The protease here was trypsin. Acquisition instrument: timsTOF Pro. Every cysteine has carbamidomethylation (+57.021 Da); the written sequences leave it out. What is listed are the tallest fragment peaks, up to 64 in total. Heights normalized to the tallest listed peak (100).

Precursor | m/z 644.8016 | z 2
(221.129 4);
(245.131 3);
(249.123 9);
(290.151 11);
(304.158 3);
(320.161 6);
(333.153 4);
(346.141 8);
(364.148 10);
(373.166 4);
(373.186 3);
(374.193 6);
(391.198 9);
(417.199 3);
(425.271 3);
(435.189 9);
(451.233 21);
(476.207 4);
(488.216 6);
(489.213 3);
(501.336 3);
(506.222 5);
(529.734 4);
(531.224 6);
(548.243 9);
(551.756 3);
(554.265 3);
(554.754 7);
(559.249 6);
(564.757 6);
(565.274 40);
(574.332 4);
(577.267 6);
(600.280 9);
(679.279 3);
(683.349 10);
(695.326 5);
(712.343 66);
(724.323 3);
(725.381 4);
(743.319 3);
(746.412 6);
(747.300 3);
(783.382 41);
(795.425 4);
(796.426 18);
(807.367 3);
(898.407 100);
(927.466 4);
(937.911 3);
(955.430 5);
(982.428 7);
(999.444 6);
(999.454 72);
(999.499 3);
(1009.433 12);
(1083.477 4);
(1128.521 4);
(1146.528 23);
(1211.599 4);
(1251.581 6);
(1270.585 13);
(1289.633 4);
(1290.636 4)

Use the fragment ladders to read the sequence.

The neutral mass is 1287.589 Da for the 2+ precursor at m/z 644.8016.

y ladder, starting at 19.018 for water plus a proton, read from the C-terminus:
y2 304.158: +285.140 = a gap that fits E + R, or V + W (order open)
y3 451.233: +147.075 = F
y4 565.274: +114.041 = N
y5 712.343: +147.069 = F
y6 783.382: +71.039 = A
y7 898.407: +115.025 = D
y8 999.454: +101.047 = T
y9 1146.528: +147.074 = F
Last y ion to whole peptide (MH+): 142.07 = a mass that would fit A + A

b ladder (N-terminus first), start = proton (1.007):
b(n) 290.151: +289.144 = an unread stretch
b(n) 391.198: +101.047 = T
b(n) 506.222: +115.024 = D
b(n) 577.267: +71.045 = A
b(n) 724.323: +147.056 = F

Combined: [142.07]FTDAFNF[285.140]. These steps give only the mass of each gap.

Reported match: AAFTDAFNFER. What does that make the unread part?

- AA: calculated 142.074, observed 142.07
- ER: calculated 285.144, observed 285.140
Whole peptide: calculated 1287.588 Da, measured 1287.589.

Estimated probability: 0.99
Fragment assignments: 898.407 y7 | 999.454 y8 | 712.343 y5 | 783.382 y6 | 565.274 y4 | 1146.528 y9 | 451.233 y3 | 290.151 b3 | 364.148 int FTD | 391.198 b4 | 600.280 y10-H2O^2 | 435.189 int AFTD | 548.243 y4-NH3 | 249.123 int FT | 346.141 int FTD-H2O | 982.428 y8-NH3 | 488.216 b5-H2O | 564.757 y9-H2O^2 | 559.249 b6-H2O | 577.267 b6 | 320.161 int AFT | 506.222 b5 | 695.326 y5-NH3 | 221.129 int FT-CO | 1128.521 y9-H2O | 373.186 b4-H2O | 304.158 y2 | 724.323 b7